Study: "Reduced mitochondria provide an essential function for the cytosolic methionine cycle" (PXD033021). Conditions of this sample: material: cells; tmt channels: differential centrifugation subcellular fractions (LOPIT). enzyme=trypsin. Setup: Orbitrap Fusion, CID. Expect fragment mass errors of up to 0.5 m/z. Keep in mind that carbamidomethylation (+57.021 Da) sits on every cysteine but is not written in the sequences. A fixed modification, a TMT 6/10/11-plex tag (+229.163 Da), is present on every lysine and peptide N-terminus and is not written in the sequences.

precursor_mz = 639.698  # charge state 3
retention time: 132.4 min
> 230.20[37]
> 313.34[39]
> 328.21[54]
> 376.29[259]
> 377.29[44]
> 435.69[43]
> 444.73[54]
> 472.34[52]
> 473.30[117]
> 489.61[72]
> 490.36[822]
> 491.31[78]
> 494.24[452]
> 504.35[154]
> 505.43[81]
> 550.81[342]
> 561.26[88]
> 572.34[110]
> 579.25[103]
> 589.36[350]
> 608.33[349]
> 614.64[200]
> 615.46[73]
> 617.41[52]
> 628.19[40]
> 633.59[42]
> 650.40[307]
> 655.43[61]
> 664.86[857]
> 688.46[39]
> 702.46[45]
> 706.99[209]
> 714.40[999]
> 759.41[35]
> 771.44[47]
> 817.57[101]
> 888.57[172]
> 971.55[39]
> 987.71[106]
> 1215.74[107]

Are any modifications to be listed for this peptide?
No.

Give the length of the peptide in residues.
Its length is 13 residues.

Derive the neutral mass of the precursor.
Taking the proton mass 1.00728 off the m/z and then multiplying by 3 gives 1916.072 Da.

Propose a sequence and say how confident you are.
MAEPTEVLDLVNK (near certain, 99%)

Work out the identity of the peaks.
714.40 [b11++]; 664.86 [b10++]; 490.36 [y2]; 494.24 [b7++]; 589.36 [y3]; 608.33 [b9++]; 550.81 [b8++]; 376.29 [y1]; 888.57 [b6]; 473.30 [y2-NH3]; 572.34 [y3-NH3]; 1215.74 [b9]; 987.71 [b7]; 817.57 [y5]; 561.26 [b3]; 491.31 [y2 M+1]; 444.73 [b6++]; 472.34 [y2-H2O]; 771.44 [b12++]; 702.46 [y4]; 377.29 [y1 M+1]; 435.69 [b6-H2O++]; 759.41 [b5]

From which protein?
Dynein intermediate chain 2 (PAPYR_5578, A0ABQ8UHD0), residues 289 to 301.

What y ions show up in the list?
y1, y2, y3, y4 and y5.